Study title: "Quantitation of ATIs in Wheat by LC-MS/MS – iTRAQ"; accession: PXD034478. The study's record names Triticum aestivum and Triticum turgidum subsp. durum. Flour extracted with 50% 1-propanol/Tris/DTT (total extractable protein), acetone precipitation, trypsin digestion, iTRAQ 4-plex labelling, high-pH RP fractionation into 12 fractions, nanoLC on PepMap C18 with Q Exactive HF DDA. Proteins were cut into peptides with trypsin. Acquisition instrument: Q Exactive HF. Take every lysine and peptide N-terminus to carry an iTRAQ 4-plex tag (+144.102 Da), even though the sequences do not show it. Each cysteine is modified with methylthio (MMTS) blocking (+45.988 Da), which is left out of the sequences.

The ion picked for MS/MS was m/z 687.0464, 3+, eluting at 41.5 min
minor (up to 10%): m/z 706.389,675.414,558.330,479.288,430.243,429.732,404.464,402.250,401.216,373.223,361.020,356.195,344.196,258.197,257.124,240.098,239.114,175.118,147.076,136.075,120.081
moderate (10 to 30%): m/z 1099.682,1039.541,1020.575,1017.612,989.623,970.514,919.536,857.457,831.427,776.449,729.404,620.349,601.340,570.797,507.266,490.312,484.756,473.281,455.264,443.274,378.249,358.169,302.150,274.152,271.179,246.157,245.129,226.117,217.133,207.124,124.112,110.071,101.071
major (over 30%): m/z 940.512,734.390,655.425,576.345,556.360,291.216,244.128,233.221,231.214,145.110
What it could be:
#1 SFQLNPHATPFVPTSK [0.99]
Modified residues: only the fixed ones
Monoisotopic mass: 2058.1142 Da
Intensity explained: 38%
Backbone bonds with an ion: 11 of 15
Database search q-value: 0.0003
Precursor neutral mass: 2058.117 Da
Interpreted peaks: imm Q at 101.071, imm H at 110.071, imm F at 120.081, intact tag at 145.110, y(1) at 291.216, internal PFV at 344.196, y(2) at 378.249, y(3) at 479.288, b(7)²⁺ at 484.756, b(3) at 507.266, y(4)-H2O at 558.330, b(9)²⁺ at 570.797, y(4) at 576.345, b(4) at 620.349, y(5) at 675.414, b(5) at 734.390, y(7) at 919.536, y(8) at 1020.575, b(8) at 1039.541